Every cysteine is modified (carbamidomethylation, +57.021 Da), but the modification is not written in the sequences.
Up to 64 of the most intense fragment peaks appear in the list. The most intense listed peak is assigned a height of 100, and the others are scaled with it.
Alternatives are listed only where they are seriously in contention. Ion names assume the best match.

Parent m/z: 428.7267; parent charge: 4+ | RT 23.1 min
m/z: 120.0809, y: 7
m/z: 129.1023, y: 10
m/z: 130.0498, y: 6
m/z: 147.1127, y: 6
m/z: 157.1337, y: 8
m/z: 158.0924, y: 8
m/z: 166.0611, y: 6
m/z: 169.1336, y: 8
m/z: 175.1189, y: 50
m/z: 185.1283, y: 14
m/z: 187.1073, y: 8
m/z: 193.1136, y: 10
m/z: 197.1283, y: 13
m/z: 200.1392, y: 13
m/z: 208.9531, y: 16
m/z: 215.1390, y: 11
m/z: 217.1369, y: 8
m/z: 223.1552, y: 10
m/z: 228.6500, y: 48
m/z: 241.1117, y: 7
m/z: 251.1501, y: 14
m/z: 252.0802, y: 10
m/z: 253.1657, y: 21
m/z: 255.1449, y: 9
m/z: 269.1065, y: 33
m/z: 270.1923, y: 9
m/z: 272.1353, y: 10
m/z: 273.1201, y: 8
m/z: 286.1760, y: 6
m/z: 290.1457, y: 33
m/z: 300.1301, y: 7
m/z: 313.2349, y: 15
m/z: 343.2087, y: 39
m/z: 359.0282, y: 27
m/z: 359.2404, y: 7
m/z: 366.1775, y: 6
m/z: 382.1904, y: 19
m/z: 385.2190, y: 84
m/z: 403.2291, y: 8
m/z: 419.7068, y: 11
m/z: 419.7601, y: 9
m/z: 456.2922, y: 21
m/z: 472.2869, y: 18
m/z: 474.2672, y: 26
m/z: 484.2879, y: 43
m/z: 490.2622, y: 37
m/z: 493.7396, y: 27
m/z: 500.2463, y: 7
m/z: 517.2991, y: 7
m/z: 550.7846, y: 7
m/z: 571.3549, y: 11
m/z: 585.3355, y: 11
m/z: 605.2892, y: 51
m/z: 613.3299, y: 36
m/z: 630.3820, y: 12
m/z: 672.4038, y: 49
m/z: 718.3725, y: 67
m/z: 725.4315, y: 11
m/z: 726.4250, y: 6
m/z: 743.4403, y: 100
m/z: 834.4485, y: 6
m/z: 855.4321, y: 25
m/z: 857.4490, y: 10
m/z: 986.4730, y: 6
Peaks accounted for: 158.0924 is y1-NH3, 175.1189 is y1, 193.1136 is b3^2+, 223.1552 is int(HL-CO), 241.1117 is int(MH-CO), 251.1501 is int(HL), 253.1657 is b2-NH3, 269.1065 is int(MH), 270.1923 is b2, 272.1353 is y2-H2O, 273.1201 is y2-NH3, 290.1457 is y2, 366.1775 is int(HLD), 382.1904 is int(IMH), 385.2190 is b3, 403.2291 is y3, 419.7068 is y7-NH3^2+, 456.2922 is a4, 484.2879 is b4, 490.2622 is y4, 493.7396 is y8^2+, 500.2463 is int(RDVE), 585.3355 is a5, 605.2892 is y5, 613.3299 is b5, 718.3725 is y6, 855.4321 is y7, 857.4490 is b7, 986.4730 is y8
Top hit: IRDVEIMHLDSLDR
Estimated confidence: 0.99
PTMs: none | Error: +3.1 ppm | Intensity explained: 55% | Bond coverage: 12 of 13 | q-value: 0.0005 | Protein match: Redox-sensing transcriptional repressor Rex (rex, A3DGE0) | Protein positions: 127-140 | Taxon: Acetivibrio thermocellus

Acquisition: Experimental condition: organism: SEM1b microbial consortium (Ruminiclostridium thermocellum, Coprothermobacter proteolyticus, Methanothermobacter thermautotrophicus and others); material: cells from culture; medium: spruce cellulose medium; time: 13 h. The protein sample was treated with trypsin for digestion. The instrument in this experiment was Q Exactive; ions were fragmented by HCD.